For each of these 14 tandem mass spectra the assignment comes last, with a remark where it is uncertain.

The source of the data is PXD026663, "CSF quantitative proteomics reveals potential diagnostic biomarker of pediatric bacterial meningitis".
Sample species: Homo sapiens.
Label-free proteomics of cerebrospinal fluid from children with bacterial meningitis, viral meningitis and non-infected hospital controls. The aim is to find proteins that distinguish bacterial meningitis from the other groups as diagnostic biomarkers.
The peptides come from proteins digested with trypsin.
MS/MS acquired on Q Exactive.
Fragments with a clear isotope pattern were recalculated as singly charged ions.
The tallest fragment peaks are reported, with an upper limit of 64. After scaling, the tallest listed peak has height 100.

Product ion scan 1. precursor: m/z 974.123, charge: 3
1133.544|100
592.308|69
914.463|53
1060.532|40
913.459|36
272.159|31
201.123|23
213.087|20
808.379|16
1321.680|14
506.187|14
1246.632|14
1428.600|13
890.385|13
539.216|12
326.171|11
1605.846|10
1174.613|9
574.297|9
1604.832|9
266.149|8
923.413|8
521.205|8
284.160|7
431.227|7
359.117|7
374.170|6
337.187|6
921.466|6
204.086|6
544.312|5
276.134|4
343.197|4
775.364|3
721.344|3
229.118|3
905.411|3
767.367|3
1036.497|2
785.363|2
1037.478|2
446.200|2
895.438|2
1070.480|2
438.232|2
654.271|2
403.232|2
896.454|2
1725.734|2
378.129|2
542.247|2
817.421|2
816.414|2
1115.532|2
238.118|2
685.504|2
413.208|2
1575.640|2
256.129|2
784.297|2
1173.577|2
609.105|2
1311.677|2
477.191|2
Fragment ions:
  337.19 y2 +W[+3.9949]K
  438.23 y3 +T
  592.31 y5 +PG
  721.34 y6 +E
  808.38 y7 +S
  921.47 y8 +I
  1036.50 y9 +D
  1133.54 y10 +P
  1246.63 y11 +I
  229.12 b2 +EV
  539.22 b4 +YM[+15.9949]
  923.41 b8
  1070.48 b9 +F
  1428.60 b12 +QDD
  574.30 y5-18
  1115.53 y10-18
  374.17 b3-18
  521.21 b4-18
  905.41 b8-18
  201.12 a2
  213.09 internal PD
  238.12 internal PGT-18
  256.13 internal PGT
  276.13 internal FQ
  326.17 internal IPD
  359.12 internal QDD
  378.13 internal DDF
  446.20 internal PGTW[+3.9949]
  506.19 internal FQDD
  542.25 internal PDISE
Best candidate: EVYM[+15.9949]PSSIFQDDFVIPDISEPGTW[+3.9949]K
Confidence in the match: highly likely, 90%
Share of listed intensity explained: 56%; Bond coverage: 14 of 24; Order not fixed by the main ion series: E1-V2, Y3-M4, P5-I8, Q10-D12, F13-V14, P21-G22, W24-K25

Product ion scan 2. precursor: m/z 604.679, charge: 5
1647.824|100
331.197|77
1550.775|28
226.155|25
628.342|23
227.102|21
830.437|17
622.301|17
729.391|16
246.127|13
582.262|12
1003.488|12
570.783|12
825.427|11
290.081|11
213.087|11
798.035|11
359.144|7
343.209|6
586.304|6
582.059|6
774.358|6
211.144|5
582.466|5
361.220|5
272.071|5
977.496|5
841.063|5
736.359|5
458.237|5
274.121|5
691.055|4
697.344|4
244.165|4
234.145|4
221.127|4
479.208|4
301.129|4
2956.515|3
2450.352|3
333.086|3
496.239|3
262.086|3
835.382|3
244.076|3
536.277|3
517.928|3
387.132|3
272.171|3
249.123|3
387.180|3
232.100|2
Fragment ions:
  361.22 y3 +SVR
  1003.49 y8
  570.78 y9^2 +H
  1550.78 y13
  1647.82 y14 +P
  697.34 y18^3
  582.06 y25^5
  211.14 b2 +LP
  343.21 y3-18
  333.09 internal DGC[+57.0215]
  387.13 internal PEC[+57.0215]
  582.26 y25^5 iso1
  582.47 y25^5 iso2
Best candidate: LPEC[+57.0215]EADDGC[+57.0215]PKPPEIAHGYVEH[+57.0215]SVR
Confidence in the match: less likely, 25%
Other possibilities: LPEC[+57.0215]EADDGC[+57.0215]PKPPEIAHGYVE[+57.0215]HSVR [less likely, 10%]
Localization is not certain.

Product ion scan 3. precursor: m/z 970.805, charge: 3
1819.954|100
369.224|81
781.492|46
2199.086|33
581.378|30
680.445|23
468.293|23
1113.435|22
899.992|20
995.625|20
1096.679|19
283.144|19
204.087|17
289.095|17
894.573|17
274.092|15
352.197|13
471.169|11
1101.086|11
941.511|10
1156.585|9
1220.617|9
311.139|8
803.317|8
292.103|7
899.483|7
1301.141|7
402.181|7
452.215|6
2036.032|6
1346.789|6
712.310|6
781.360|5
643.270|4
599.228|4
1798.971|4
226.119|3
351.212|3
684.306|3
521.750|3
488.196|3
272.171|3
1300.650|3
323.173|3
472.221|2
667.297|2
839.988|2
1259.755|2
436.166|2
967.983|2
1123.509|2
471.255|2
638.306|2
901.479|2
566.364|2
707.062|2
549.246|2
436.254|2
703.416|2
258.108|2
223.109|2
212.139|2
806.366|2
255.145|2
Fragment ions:
  272.17 y2 +PR
  369.22 y3 +P
  468.29 y4 +V
  581.38 y5 +L
  680.45 y6 +V
  781.49 y7 +T
  894.57 y8 +I
  995.63 y9 +T
  1096.68 y10 +T
  1259.76 y11 +Y
  1346.79 y12 +S
  899.48 y16^2
  967.98 y17^2 +D[+21.9819]
  2036.03 y18 +T
  2199.09 y19 +Y
  1156.59 y20^2 +L
  1220.62 y21^2 +Q
  1300.65 y22^2 +C[+57.0215]
  311.14 b2 +YF
  471.17 b3 +C[+57.0215]
  599.23 b4 +Q
  712.31 b5 +L
  1113.44 b8 +YTD[+21.9819]
  255.15 y2-17
  351.21 y3-18
  352.20 y3-17
  283.14 a2
  226.12 internal PQ
  258.11 internal QE
  289.10 internal C[+57.0215]Q
  323.17 internal PPQ
  402.18 internal C[+57.0215]QL
  436.17 internal FC[+57.0215]Q
  452.22 internal PPQE
  549.25 internal FC[+57.0215]QL
  1301.14 y22^2 iso1
Best candidate: YFC[+57.0215]QLYTDPPQESYTTITVLVPPR, carrying a sodium ion in place of a proton (+21.982 Da) at an undetermined site
Confidence in the match: highly likely, 90%
Protein's organism: Homo sapiens

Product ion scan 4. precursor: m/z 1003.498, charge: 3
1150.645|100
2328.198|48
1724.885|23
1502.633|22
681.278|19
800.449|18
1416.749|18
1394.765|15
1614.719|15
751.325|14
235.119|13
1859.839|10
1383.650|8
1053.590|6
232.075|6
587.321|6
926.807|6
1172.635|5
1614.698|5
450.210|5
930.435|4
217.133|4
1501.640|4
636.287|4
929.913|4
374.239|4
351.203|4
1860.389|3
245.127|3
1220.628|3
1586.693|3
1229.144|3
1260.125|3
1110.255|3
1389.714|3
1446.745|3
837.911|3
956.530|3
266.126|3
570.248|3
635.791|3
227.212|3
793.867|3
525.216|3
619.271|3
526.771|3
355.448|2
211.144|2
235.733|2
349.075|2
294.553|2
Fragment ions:
  374.24 y3 +NIK
  800.45 y7
  956.53 y9 +GV
  1053.59 y10 +P
  1150.65 y11 +P
  1394.77 y13 +PF
  2328.20 y22
  232.08 b2 +AC[+57.0215]
  681.28 b6
  619.27 b12^2
  1501.64 b14 +LE[+21.9819]
  751.33 b14^2
  1614.72 b15 +L
  929.91 b17^2 +PF
  211.14 internal LP
  217.13 internal PF-28
  245.13 internal PF
  266.13 internal HQ
  351.20 internal PPGV
  450.21 internal PSHQ
Best candidate: AC[+57.0215]PSHQPDISSGLELPFPPGVPTLDNIK and a sodium ion in place of a proton (+21.982 Da), position not fixed by the fragments
Confidence in the match: about even, 40%

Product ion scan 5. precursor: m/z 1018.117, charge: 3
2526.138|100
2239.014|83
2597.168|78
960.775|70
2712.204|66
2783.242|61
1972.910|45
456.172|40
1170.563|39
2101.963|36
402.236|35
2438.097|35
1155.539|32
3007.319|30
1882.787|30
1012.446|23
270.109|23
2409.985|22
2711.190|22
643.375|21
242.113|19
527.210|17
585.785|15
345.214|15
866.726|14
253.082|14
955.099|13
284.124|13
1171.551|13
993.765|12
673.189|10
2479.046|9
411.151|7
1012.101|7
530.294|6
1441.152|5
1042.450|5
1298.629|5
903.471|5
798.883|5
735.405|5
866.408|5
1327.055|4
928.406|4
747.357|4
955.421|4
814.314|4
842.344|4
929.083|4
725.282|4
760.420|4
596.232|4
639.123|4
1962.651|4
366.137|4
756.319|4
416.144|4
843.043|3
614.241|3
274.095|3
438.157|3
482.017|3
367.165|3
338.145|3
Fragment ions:
  345.21 y3 +PTK
  402.24 y4 +G
  530.29 y5 +Q
  643.38 y6 +I
  1170.56 y11
  585.79 y11^2
  1298.63 y13 +GA
  1972.91 y20
  2101.96 y21 +E
  2239.01 y22 +H
  1155.54 y23^2 +A
  2526.14 y25 +SE
  2597.17 y26 +A
  2712.20 y27 +D
  2783.24 y28 +A
  960.78 y29^3 +P
  270.11 b2 +[+57.0215]-DP
  456.17 b4 +AD
  527.21 b5 +A
  614.24 b6 +S
  814.31 b8 +EA
  842.34 b16^2
  1882.79 b19 +AGA
  2409.99 b24
  438.16 b4-18
  596.23 b6-18
  725.28 b7-18
  242.11 a2
  1012.10 precursor-18^3
  1012.45 precursor-17^3
  284.12 internal PAD
  338.15 internal EAH
Best candidate: [+57.0215]-DPADASEAHESSSRGEAGAPGEEDIQGPTK
Confidence in the match: less likely, 35%
Other possibilities: D[+57.0215]PADASEAHESSSRGEAGAPGEEDIQGPTK [less likely, 25%]; DPAD[+57.0215]ASEAHESSSRGEAGAPGEEDIQGPTK [less likely, 5%]
Localization is not certain.

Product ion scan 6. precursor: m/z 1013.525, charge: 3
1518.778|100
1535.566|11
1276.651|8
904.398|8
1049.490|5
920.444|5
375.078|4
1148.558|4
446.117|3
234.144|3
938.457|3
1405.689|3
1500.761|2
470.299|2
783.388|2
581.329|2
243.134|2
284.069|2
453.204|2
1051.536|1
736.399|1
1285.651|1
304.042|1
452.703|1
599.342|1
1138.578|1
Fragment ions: no ion series assigned
Best candidate: unassigned

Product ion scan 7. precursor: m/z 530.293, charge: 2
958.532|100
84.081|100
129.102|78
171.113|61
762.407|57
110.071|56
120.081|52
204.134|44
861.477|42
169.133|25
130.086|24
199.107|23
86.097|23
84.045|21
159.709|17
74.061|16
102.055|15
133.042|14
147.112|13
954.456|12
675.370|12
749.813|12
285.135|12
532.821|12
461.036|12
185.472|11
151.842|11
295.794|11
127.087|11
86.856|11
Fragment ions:
  147.11 y1 +K
  675.37 y5
  762.41 y6 +S
  861.48 y7 +V
  958.53 y8 +P
  199.11 b2 +TP
  129.10 y1-18
  130.09 y1-17
  74.06 a1
  171.11 a2
  84.08 immonium K-17
Best candidate: TPVSD[+57.0215]RVTK
Confidence in the match: more likely than not, 70%

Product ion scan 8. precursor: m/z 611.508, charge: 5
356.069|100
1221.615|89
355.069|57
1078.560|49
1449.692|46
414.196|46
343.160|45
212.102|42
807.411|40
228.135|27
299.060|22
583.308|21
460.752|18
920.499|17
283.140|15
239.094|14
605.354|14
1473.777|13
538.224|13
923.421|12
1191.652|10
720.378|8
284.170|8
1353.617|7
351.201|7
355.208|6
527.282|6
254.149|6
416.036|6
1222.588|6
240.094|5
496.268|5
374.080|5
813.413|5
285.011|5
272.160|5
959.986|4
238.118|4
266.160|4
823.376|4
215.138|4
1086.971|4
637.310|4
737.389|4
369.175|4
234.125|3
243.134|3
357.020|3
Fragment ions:
  284.17 y2 +HK
  355.21 y3 +A
  605.35 y5 +LH
  720.38 y6 +D
  807.41 y7 +S
  920.50 y8 +L
  460.75 y8^2
  496.27 y9^2 +A
  1078.56 y10 +S
  1191.65 y11 +L
  1473.78 y14 +PNA
  737.39 y14^2
  228.14 b2 +[+57.0215]-VA
  343.16 b3 +D
  414.20 b4 +A
  527.28 b5 +L
  813.41 b8 +TNA
  1449.69 b14
  266.16 y2-18
  923.42 b18-17^2
  212.10 internal PN
  215.14 internal LT
  254.15 internal ALS-18
  272.16 internal ALS
  283.14 internal PNA
Best candidate: [+57.0215]-VADALTNAVAHVDDMPNALSALSDLHAHK
Confidence in the match: more likely than not, 75%

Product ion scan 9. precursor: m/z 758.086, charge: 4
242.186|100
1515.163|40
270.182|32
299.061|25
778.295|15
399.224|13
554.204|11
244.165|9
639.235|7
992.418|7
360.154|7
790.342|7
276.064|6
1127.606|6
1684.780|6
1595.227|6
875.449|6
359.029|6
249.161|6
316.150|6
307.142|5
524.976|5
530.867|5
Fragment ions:
  307.14 y2 +C[+57.0215]K
  554.20 y4 +SC[+57.0215]
  778.30 y6 +SH
  992.42 y8 +TL
  270.18 b2 +[+57.0215]-LV
  399.22 b3 +E
  790.34 b7
  242.19 a2
  1515.16 precursor^2
  276.06 internal DC[+57.0215]
  316.15 internal VES
Best candidate: [+57.0215]-LVESSGC[+57.0215]PALDC[+57.0215]PESHQITLSHSC[+57.0215]C[+57.0215]K
Confidence in the match: about even, 40%

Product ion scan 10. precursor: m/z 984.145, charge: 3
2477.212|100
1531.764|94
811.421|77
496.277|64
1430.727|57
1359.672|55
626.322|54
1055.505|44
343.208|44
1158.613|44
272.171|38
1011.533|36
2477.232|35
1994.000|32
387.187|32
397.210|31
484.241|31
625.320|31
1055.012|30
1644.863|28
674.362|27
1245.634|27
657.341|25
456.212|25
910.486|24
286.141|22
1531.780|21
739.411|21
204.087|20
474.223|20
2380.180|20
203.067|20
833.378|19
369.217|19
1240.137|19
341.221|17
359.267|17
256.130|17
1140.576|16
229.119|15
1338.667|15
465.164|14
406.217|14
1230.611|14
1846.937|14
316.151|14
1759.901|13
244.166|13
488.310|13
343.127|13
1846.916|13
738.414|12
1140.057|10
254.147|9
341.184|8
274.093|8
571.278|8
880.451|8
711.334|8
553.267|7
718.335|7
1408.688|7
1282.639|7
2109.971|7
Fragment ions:
  272.17 y2 +PR
  343.21 y3 +A
  674.36 y5 +W[+31.9898]I
  811.42 y6 +H
  406.22 y6^2
  910.49 y7 +V
  1011.53 y8 +T
  1158.61 y9 +F
  1245.63 y10 +S
  1359.67 y11 +N
  1430.73 y12 +A
  1531.76 y13 +T
  1644.86 y14 +I
  1759.90 y15 +D
  880.45 y15^2
  1846.92 y16 +S
  1994.00 y17 +F
  1055.01 y18^2 +D
  1140.06 y20^2 +GI
  2380.18 y21 +T
  2477.21 y22 +P
  1282.64 y23^2 +S
  387.19 b4
  474.22 b5 +S
  571.28 b6 +P
  657.34 y5-17
  1140.58 y9-18
  1230.61 y22-17^2
  254.15 b3-18
  456.21 b5-18
  553.27 b6-18
  711.33 b8-18
  244.17 a3
  203.07 internal DS
  229.12 internal LD
  256.13 internal PTG
  286.14 internal GLD
  316.15 internal LDS
  369.22 internal PTGI
  465.16 internal DFSD
  484.24 internal PTGID
  1055.51 y18^2 iso1
Best candidate: TGLDSPTGIDFSDITANSFTVHW[+31.9898]IAPR
Confidence in the match: highly likely, 90%
Share of listed intensity explained: 72%; Bond coverage: 20 of 26; Protein's organism: Homo sapiens; Order not fixed by the main ion series: T1-D4, G8-I9, W23-I24, P26-R27

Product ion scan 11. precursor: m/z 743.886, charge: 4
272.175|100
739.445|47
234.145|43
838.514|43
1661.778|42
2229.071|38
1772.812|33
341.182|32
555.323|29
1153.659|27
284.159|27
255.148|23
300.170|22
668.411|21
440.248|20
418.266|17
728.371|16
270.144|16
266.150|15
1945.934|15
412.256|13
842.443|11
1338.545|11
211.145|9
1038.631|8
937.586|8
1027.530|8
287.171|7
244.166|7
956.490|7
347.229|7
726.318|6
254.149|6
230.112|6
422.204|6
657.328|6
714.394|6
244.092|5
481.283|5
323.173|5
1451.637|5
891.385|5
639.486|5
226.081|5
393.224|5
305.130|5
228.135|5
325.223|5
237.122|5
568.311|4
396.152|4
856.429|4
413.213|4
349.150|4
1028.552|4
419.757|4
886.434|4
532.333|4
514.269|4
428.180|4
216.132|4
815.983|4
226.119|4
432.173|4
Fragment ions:
  234.15 y2 +SK
  347.23 y3 +L
  418.27 y4 +A
  555.32 y5 +H
  668.41 y6 +L
  739.45 y7 +A
  838.51 y8 +V
  419.76 y8^2
  937.59 y9 +V
  1038.63 y10 +T
  1153.66 y11 +D
  300.17 b2 +WI
  714.39 b5 +TK[+57.0215]Q
  842.44 b6 +Q
  956.49 b7 +N
  1027.53 b8 +A
  514.27 b8^2
  216.13 y2-18
  413.21 b6-17^2
  272.18 a2
  230.11 internal TQ
  244.09 internal QD
  287.17 internal TK[+57.0215]
  349.15 internal GGFS
  393.22 internal ALHA
  432.17 internal STQD
Best candidate: WITK[+57.0215]QQNAQGGFSSTQDTVVALHALSK
Confidence in the match: about even, 40%
Other possibilities: [+57.0215]-WITKQQNAQGGFSSTQDTVVALHALSK [less likely, 30%]
Localization is not certain.

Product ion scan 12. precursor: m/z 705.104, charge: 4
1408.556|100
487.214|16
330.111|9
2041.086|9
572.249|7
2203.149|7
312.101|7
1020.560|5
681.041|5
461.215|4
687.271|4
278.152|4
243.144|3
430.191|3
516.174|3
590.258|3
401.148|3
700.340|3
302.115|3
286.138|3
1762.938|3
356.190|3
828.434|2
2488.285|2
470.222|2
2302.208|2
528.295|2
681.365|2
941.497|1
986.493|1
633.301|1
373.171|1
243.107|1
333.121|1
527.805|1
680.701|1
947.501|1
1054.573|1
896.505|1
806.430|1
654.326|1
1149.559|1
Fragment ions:
  278.15 y2 +MK
  528.30 y4 +HL
  700.34 y6 +GD
  828.43 y7 +K
  527.81 y9^2 +LL
  680.70 y17^3
  2203.15 y18 +Y
  2302.21 y19 +V
  2488.29 y21 +AD
  330.11 b3 +C[+39.9949]SV
  401.15 b4 +A
  516.17 b5 +D
  312.10 b3-18
  302.12 a3
  286.14 internal VAD
  373.17 internal SVAD
Best candidate: C[+39.9949]SVADVYPFDRLEIDLLKGDHLMK
Confidence in the match: about even, 40%

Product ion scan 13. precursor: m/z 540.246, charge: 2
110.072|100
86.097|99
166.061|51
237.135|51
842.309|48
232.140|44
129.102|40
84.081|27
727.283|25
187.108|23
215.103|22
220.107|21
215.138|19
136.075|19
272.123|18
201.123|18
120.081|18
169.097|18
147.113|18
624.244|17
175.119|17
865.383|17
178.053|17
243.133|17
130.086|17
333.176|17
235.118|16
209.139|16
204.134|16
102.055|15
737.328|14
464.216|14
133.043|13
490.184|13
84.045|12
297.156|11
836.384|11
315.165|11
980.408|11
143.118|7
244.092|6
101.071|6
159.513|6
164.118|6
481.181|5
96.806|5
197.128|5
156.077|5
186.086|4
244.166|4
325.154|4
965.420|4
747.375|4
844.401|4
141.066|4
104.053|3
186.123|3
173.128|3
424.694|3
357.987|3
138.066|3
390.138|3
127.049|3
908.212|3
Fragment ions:
  147.11 y1 +K
  333.18 y2 +E[+57.0215]
  464.22 y3 +M
  624.24 y4 +C[+57.0215]
  737.33 y5 +L
  865.38 y7 +GA
  980.41 y8 +D
  215.10 b2 +VD
  272.12 b3 +G
  129.10 y1-18
  130.09 y1-17
  315.17 y2-18
  325.15 b4-18
  187.11 a2
  244.09 internal DGA
  84.08 immonium K-17
  86.10 immonium L/I
  104.05 immonium M
  133.04 immonium C(cam)
Best candidate: VDGALC[+57.0215]ME[+57.0215]K
Confidence in the match: more likely than not, 65%
Other possibilities: VDGALC[+57.0215]MEK[+57.0215] [less likely, 10%]
Localization is not certain.

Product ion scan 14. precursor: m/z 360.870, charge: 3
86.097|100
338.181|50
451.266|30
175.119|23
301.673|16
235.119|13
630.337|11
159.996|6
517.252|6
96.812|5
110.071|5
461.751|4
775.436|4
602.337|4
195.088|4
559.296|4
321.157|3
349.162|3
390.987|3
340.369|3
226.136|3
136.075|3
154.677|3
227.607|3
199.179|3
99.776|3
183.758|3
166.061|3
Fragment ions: no ion series assigned
Best candidate: unassigned